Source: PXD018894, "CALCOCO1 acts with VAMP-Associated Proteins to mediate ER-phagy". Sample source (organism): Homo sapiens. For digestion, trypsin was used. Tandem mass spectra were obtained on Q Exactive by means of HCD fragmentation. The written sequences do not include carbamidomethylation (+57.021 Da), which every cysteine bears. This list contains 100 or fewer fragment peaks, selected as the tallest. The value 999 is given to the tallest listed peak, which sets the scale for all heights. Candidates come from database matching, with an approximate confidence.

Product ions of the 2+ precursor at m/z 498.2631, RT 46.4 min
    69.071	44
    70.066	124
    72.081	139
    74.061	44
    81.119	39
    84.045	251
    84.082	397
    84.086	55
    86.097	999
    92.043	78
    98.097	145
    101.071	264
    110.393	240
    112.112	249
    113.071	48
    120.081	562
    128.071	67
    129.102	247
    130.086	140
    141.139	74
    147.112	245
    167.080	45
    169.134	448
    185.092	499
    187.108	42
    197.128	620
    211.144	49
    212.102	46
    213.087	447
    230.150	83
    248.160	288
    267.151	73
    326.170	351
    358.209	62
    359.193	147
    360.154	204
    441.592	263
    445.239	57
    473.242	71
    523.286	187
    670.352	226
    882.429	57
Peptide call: [Delta:H(2)C(2)]-LGEFFQTK (prob. 85%)
Mass error: -0.7 ppm; Intensity explained: 68%; Backbone bonds with an ion: 5 of 7; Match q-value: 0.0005; Taxon: Homo sapiens; Observed mass: 994.512 Da; Order not shown by the fragments: L1-G2, F5-Q6
Peaks accounted for: 147.112 [y1]; 248.160 [y2]; 523.286 [y4]; 670.352 [y5]; 197.128 [b2]; 326.170 [b3]; 473.242 [b4]; 129.102 [y1-H2O]; 130.086 [y1-NH3]; 230.150 [y2-H2O]; 358.209 [y3-H2O]; 359.193 [y3-NH3]; 112.112 [a1]; 169.134 [a2]; 445.239 [a4]; 74.061 [imm(T)]; 84.045 [imm(E-H2O)]; 84.082 [imm(K-NH3)]; 86.097 [imm(L/I)]; 101.071 [imm(Q)]; 120.081 [imm(F)]